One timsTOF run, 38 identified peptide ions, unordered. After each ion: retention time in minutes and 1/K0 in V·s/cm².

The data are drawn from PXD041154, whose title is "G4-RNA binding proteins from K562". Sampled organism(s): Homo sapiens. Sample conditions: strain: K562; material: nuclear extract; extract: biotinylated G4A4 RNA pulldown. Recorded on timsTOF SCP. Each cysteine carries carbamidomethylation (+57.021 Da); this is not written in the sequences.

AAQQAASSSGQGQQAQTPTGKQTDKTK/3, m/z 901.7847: 6.4 min, 1/K0 0.963
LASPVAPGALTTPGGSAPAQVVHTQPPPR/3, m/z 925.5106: 23.6 min, 1/K0 1.133
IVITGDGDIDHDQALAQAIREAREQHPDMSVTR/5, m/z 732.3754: 29.3 min, 1/K0 0.985
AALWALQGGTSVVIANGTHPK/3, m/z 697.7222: 30.3 min, 1/K0 0.986
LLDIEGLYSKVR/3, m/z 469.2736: 31.8 min, 1/K0 0.798
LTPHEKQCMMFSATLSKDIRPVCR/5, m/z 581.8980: 22.6 min, 1/K0 0.878
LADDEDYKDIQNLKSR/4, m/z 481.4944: 18.5 min, 1/K0 0.781
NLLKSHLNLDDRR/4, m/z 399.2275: 16.2 min, 1/K0 0.714
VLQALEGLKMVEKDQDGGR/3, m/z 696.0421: 27.6 min, 1/K0 0.950
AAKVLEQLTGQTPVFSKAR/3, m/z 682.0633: 24.5 min, 1/K0 0.917
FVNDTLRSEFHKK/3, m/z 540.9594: 15.3 min, 1/K0 0.824
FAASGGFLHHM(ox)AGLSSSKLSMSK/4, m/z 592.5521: 19.7 min, 1/K0 0.885
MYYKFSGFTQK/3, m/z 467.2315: 23.4 min, 1/K0 0.766
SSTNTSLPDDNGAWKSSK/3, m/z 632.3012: 16.2 min, 1/K0 0.828
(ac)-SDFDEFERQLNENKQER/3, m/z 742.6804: 29.2 min, 1/K0 0.941
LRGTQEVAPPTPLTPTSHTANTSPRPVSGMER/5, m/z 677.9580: 17.6 min, 1/K0 0.949
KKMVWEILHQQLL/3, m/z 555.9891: 31.6 min, 1/K0 0.770
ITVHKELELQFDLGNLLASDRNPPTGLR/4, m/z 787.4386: 35.7 min, 1/K0 0.996
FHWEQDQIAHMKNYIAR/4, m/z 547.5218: 25.8 min, 1/K0 0.799
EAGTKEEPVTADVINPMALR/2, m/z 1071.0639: 28.2 min, 1/K0 1.176
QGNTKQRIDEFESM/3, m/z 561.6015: 20.6 min, 1/K0 0.774
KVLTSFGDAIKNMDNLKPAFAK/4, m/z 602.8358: 31.0 min, 1/K0 0.911
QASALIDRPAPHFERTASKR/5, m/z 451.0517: 13.7 min, 1/K0 0.835
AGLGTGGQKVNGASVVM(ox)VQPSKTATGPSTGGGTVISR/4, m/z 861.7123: 18.5 min, 1/K0 1.116
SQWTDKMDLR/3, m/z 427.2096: 20.7 min, 1/K0 0.723
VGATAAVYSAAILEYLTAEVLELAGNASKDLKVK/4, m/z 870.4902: 42.9 min, 1/K0 1.089
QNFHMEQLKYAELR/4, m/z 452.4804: 22.8 min, 1/K0 0.786
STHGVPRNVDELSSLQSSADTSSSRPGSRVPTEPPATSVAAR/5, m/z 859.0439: 20.2 min, 1/K0 1.050
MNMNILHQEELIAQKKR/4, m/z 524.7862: 21.7 min, 1/K0 0.785
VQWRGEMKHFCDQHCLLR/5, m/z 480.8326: 21.3 min, 1/K0 0.781
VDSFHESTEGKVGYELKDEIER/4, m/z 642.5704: 22.2 min, 1/K0 0.909
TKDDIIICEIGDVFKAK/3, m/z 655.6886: 36.8 min, 1/K0 0.941
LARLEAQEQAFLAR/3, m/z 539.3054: 24.7 min, 1/K0 0.818
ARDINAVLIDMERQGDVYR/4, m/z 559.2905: 31.0 min, 1/K0 0.809
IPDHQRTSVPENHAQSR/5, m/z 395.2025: 7.4 min, 1/K0 0.725
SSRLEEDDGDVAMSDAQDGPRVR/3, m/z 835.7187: 17.3 min, 1/K0 1.018
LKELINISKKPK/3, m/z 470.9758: 13.5 min, 1/K0 0.771
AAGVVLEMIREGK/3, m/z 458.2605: 27.5 min, 1/K0 0.782